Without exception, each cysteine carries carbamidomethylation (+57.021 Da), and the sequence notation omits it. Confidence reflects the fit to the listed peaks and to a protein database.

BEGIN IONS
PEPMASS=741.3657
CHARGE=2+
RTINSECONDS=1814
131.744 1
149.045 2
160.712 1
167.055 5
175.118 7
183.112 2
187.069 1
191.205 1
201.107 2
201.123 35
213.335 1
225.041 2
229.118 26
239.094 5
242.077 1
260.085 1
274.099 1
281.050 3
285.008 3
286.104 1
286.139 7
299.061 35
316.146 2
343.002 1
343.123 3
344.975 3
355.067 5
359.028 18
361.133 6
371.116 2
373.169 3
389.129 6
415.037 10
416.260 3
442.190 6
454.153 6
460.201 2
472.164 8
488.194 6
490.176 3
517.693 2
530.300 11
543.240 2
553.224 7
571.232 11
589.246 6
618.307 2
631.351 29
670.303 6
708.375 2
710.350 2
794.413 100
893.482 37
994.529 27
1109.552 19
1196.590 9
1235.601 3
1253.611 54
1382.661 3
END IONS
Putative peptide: VEGSDTVYTNGAIR
How sure: 99%
Close rivals: none in contention
Mods: none; Elemental formula: C62H100N18O24; Source protein: Transcription factor RFX3 (RFX3, P48380); Measured neutral mass: 1480.717 Da; Stretches of unproven order: G11-I13
Marked peaks:
175.12  y1+
187.07  internal EG
201.12  a2+
229.12  b2+
242.08  internal GSD-H2O
260.09  internal GSD
286.14  b3+
361.13  internal GSDT
373.17  b4+
389.13  internal EGSD
416.26  y4+
460.20  a5+
488.19  b5+
530.30  y5+
571.23  b6-H2O+
589.25  b6+
618.31  y12-H2O++
631.35  y6+
670.30  b7-H2O+
794.41  y7+
893.48  y8+
994.53  y9+
1109.55  y10+
1196.59  y11+
1235.60  y12-H2O+
1253.61  y12+
1382.66  y13+

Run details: Sample from Homo sapiens. Ion dissociation was performed by HCD.